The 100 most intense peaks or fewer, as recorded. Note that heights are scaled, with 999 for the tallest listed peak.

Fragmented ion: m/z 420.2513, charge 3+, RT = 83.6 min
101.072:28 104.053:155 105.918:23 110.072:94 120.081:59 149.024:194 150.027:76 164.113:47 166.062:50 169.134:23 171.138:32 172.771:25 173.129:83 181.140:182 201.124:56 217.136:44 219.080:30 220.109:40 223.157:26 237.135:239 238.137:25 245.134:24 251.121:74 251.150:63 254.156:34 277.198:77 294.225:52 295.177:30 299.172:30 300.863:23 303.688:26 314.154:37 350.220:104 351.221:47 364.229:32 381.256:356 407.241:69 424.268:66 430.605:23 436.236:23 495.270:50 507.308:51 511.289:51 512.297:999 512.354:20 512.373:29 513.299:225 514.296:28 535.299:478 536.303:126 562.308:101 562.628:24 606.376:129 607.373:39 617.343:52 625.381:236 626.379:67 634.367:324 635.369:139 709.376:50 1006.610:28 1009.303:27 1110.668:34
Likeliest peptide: VHIGQVIMSIR[+6.0201]
Match probability: 99%
Molecular formula: C49[13C]6H97N17O14S | Theoretical neutral mass: 1257.7323 Da | Bonds covered: 9 of 10 | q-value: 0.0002 | Order not fixed by the main ion series: V1-H2
Ions assigned:
| m/z | ion |
|---|---|
| 101.072 | imm(Q) |
| 104.053 | imm(M) |
| 110.072 | imm(H) |
| 164.113 | y1-NH3 |
| 173.129 | int. SI-CO |
| 181.140 | y1 |
| 201.124 | int. SI |
| 217.136 | int. IM-CO |
| 219.080 | int. MS |
| 223.157 | int. HI-CO |
| 237.135 | b2 |
| 238.137 | b2 iso1 |
| 245.134 | int. IM |
| 251.150 | int. HI |
| 277.198 | y2-NH3 |
| 294.225 | y2 |
| 299.172 | int. IGQ |
| 350.220 | b3 |
| 351.221 | b3 iso1 |
| 364.229 | y3-NH3 |
| 381.256 | y3 |
| 407.241 | b4 |
| 495.270 | y4-NH3 |
| 507.308 | a5 |
| 512.297 | y4 |
| 513.299 | y4 iso1 |
| 535.299 | b5 |
| 536.303 | b5 iso1 |
| 606.376 | a6 |
| 617.343 | b6-NH3 |
| 625.381 | y5 |
| 626.379 | y5 iso1 |
| 634.367 | b6 |
| 635.369 | b6 iso1 |

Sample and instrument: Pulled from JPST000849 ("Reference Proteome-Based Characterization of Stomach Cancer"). Sample: Homo sapiens. Experimental condition: strain: SNU-1; material: cells; health: stomach cancer; fraction: fraction 7. The protease used was trypsin. The mass spectrometer used was Q Exactive, with HCD as the fragmentation method.